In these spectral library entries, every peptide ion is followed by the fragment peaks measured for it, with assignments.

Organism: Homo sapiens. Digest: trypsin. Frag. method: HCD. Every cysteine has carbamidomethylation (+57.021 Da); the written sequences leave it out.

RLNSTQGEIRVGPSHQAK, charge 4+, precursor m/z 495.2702
147.113 24 (y1+)
183.150 14
218.150 12 (y2+)
254.654 14
255.148 12
268.651 16
270.192 20 (b2+)
346.209 15 (y3+)
359.718 16
384.235 48 (b3+)
443.273 20 (a4+)
453.256 36 (b4-H2O+)
463.914 16
471.269 51 (b4+)
482.258 13
505.575 43
514.909 28
531.283 20
546.818 23 (y10++)
550.335 15
554.305 42 (b5-H2O+)
572.315 50 (b5+)
576.296 12
579.665 33
585.288 12
586.799 13
588.339 34
611.343 14 (y11++)
621.374 13
630.843 15 (y12-H2O++)
631.337 16 (y12-NH3++)
635.302 14
639.849 100 (y12++)
695.370 61 (y13-NH3++)
703.327 27
703.865 37
704.382 33
718.427 23
724.372 13 (y7+)
933.495 14
Confidence: 99%

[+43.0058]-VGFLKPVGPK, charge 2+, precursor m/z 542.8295
120.081 25 (F immonium)
129.102 27 (y1-H2O+)
143.082 14 (b1+)
143.118 5
147.113 6 (y1+)
157.097 5 (int. VG)
169.134 6
177.102 12 (int. GF-CO)
200.103 20 (b2+)
205.097 5 (int. GF)
226.154 4 (y2-H2O+)
229.129 6
233.165 6
242.186 7 (int. LK)
244.165 16 (y2+)
283.177 4 (y3-H2O+)
301.187 28 (y3+)
304.165 13
318.181 4 (int. GFL)
319.176 9 (a3+)
325.223 4 (int. KPV)
347.171 11 (b3+)
369.747 7 (y7++)
382.245 7 (y4-H2O+)
389.255 4 (int. FLK)
400.182 24
400.255 6 (y4+)
410.239 4
443.281 15 (y8++)
471.792 42 (y9++)
479.297 7
497.308 100 (y5+)
521.326 22
607.392 6
625.403 48 (y6+)
642.397 7
699.418 7
738.486 40 (y7+)
885.555 11 (y8+)
942.576 35 (y9+)
Confidence: 99%